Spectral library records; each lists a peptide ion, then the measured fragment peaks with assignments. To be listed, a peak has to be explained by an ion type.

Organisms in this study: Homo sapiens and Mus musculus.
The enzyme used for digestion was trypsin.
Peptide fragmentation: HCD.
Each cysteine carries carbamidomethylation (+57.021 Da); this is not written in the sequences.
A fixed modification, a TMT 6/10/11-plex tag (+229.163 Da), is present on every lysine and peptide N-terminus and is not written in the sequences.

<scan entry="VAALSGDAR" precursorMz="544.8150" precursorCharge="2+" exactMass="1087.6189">
<mz>158.092 175.119 229.130 230.170 246.156 301.244 329.239 400.276 471.313 584.398 671.431 689.360 760.397 843.477</mz>
<intensity>8 25 8 57 100 14 18 14 19 14 4 4 12 31</intensity>
<label>"y1-17" "y1" "y2-17" "tag ion" "y2" "a1" "b1" "b2" "b3" "b4" "b5" "y7" "y8" "b7"</label>
</scan>
Match probability: 0.99

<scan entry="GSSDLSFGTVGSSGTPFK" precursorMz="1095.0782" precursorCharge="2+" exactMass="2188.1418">
<mz>230.169 287.191 376.274 523.343 576.280 620.394 689.364 721.442 748.398 776.396 778.461 923.471 1009.547 1063.530 1064.536 1086.568 1180.612</mz>
<intensity>100 12 52 12 84 70 22 8 8 24 8 11 18 9 10 18 8</intensity>
<label>"tag ion" "b1" "y1" "y2" "b4" "y3" "b5" "y4" "a6" "b6" "y5" "b7" "y8" "b9-18" "b9-18+i" "p-17^2" "b10"</label>
</scan>
Match probability: 0.99

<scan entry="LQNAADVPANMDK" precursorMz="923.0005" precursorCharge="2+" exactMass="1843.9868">
<mz>230.170 283.140 315.259 343.254 376.276 443.320 471.313 491.303 529.207 557.363 585.356 622.341 628.398 656.393 699.437 727.430 736.386 807.421 825.430 842.456 904.476 913.527 941.524 1003.543 1118.566 1189.607 1260.645</mz>
<intensity>100 6 19 29 55 5 20 10 4 6 23 8 9 16 3 9 9 4 8 83 51 5 22 13 5 5 3</intensity>
<label>"tag ion" "PAN internal" "a1" "b1" "y1" "a2" "b2" "y2" "PANMD internal" "a3" "b3" "y3" "a4" "b4" "a5" "b5" "y4" "y5" "b6-17" "b6" "y6" "a7" "b7" "y7" "y8" "y9" "y10"</label>
</scan>
Match probability: 0.99

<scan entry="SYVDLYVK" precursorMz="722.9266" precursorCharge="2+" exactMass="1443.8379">
<mz>136.075 230.170 289.207 317.202 376.275 452.270 475.343 480.265 551.338 579.333 638.406 694.360 713.922 751.490 779.444 807.444 866.517 942.516 965.582 970.507 1069.578 1128.651</mz>
<intensity>6 100 11 31 64 13 30 32 12 18 28 92 8 39 4 36 21 8 11 34 15 8</intensity>
<label>"immonium Y" "tag ion" "a1" "b1" "y1" "a2" "y2" "b2" "a3" "b3" "y3" "b4" "p-18^2" "y4" "a5" "b5" "y5" "a6" "y6" "b6" "b7" "y7"</label>
</scan>
Match probability: 0.99

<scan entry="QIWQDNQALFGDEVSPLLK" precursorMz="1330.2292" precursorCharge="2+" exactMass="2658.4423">
<mz>230.170 330.234 358.228 376.275 443.319 471.312 489.359 657.387 699.494 786.522 900.471 1142.575 1213.624 1214.618</mz>
<intensity>100 16 37 35 7 28 13 13 23 11 13 7 7 7</intensity>
<label>"tag ion" "a1" "b1" "y1" "a2" "b2" "y2" "b3" "y4" "y5" "b5" "b7" "b8" "b8+i"</label>
</scan>
Match probability: 0.99

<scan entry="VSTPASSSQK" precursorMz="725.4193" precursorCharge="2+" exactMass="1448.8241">
<mz>230.170 301.244 329.239 376.276 388.275 416.271 489.325 499.308 504.336 517.319 591.368 657.417 678.400 685.412 765.432 772.439 836.475 933.522 1034.573 1121.600</mz>
<intensity>100 30 29 20 5 28 14 7 7 25 12 3 9 6 12 5 3 40 4 17</intensity>
<label>"tag ion" "a1" "b1" "y1" "a2" "b2" "a3" "b3-18" "y2" "b3" "y3" "a5" "y4" "b5" "y5" "b6" "y6" "y7" "y8" "y9"</label>
</scan>
Match probability: 0.99